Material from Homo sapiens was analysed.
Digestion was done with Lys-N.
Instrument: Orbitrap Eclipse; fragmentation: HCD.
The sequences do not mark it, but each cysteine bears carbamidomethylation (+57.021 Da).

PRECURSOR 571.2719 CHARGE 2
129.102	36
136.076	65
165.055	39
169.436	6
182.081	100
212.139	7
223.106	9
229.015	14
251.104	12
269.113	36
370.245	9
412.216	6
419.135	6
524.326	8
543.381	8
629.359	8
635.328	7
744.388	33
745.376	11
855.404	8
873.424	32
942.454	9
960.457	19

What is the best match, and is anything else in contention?
* KLQTASDESY (prob. 99%)

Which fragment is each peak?
y1: 182.081
Y immonium: 136.076
y2: 269.113
b7: 744.388
b8: 873.424
b9: 960.457
y2-H2O: 251.104
b9-H2O: 942.454
b3: 370.245
b6: 629.359
b5-H2O: 524.326